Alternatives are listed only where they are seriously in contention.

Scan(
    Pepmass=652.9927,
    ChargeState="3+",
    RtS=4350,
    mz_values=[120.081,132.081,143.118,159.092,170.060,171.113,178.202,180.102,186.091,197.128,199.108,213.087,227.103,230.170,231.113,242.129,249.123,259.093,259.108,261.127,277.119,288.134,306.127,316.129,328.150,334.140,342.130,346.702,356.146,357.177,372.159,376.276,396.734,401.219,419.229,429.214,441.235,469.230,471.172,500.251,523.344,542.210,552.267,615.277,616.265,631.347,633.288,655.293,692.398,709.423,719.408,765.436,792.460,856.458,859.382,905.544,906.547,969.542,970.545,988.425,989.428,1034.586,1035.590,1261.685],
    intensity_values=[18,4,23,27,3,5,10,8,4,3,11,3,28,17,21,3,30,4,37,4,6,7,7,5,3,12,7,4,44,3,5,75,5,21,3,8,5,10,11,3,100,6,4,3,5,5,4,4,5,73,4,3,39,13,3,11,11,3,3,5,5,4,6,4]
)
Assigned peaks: 523.344 is y2 | 376.276 is y1 | 709.423 is y3 | 356.146 is internal PEE | 792.460 is y4-CH4SO | 259.108 is b2-H2O | 249.123 is a2 | 227.103 is internal PE | 159.092 is immonium W | 143.118 is internal GI-CO | 120.081 is immonium F | 230.170 is tag ion | 856.458 is y4 | 334.140 is b3 | 906.547 is y5-CH4SO M+1 | 905.544 is y5-CH4SO | 199.108 is internal PE-CO | 471.172 is internal DPEE | 469.230 is internal PEEI | 429.214 is b4-H2O | 342.130 is internal DPE | 277.119 is b2 | 1035.590 is y6-CH4SO M+1 | 989.428 is b9 M+1 | 988.425 is b9 | 171.113 is internal GI | 692.398 is y3-NH3 | 316.129 is b3-H2O | 616.265 is internal PEEIM[Oxidation] | 1034.586 is y6-CH4SO | 346.702 is y3-NH3++ | 259.093 is internal EE | 633.288 is b6 | 261.127 is internal IM[Oxidation] | 859.382 is b8 | 357.177 is internal GIAD | 970.545 is y5 M+1 | 500.251 is b5-H2O | 615.277 is b6-H2O | 213.087 is internal DP | 969.542 is y5
Call: EFGIADPEEIM[Oxidation]WFK[TMT6plex]
How sure: 99%
Molecular formula: C89[13C]4H134N17[15N]O26S | Calculated mass: 1955.9542 Da | Mass error: +1.1 ppm | Matched intensity: 83% | Neutral mass: 1955.956 Da

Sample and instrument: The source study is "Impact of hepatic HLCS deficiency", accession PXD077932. The analysed material came from Mus musculus. Sample details: run type: fraction series; material: liver; genotype: Hlcs floxed; time: 24 h fasted; tmt mix: eGFP-injected control and iCre-injected Hlcs liver knockout; fraction: 15. Enzyme used for proteolysis: trypsin. Instrument = Orbitrap Fusion Lumos; fragmentation = HCD.